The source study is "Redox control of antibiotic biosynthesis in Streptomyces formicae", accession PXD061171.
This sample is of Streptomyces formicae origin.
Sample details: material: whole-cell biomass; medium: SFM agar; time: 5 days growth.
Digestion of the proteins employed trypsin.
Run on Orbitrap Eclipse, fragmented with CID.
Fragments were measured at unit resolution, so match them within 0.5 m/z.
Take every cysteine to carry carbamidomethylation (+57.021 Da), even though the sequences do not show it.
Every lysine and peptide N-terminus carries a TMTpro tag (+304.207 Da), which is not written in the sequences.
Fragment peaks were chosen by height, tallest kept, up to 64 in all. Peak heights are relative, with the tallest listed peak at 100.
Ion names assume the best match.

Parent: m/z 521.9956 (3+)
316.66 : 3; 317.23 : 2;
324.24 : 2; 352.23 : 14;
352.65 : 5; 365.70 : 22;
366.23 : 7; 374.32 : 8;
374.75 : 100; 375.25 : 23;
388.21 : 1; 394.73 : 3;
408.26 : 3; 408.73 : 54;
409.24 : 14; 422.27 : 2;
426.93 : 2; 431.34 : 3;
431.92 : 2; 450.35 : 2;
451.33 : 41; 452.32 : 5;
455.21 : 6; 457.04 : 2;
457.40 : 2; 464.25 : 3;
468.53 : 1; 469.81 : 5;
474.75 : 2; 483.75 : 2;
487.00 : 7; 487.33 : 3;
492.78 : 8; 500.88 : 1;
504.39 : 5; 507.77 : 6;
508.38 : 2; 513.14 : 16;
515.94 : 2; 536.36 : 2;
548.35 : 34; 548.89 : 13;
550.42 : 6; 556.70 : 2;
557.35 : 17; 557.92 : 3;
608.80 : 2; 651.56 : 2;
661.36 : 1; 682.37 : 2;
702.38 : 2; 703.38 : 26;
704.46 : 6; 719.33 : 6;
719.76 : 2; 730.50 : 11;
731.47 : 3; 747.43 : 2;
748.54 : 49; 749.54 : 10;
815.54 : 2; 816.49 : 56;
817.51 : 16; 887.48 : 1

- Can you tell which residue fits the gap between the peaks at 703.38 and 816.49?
  A difference of 113.11 is observed; it matches leucine or isoleucine (L/I), residue mass 113.08.

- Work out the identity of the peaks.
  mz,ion
451.33,y1+ +K
550.42,y2+ +V
748.54,y4+ +PT
374.75,y4++
431.34,y5++ +I
703.38,b5+
352.23,b5++
816.49,b6+ +I
408.73,b6++
507.77,b8++ +PT
557.35,b9++ +V
730.50,y4-H2O+
548.35,b9-H2O++
452.32,y1+ isotope
704.46,b5+ isotope
749.54,y4+ isotope
817.51,b6+ isotope

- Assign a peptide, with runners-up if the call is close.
  ANAAAIPTVK
Estimated confidence: 99%

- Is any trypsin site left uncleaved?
  No missed sites.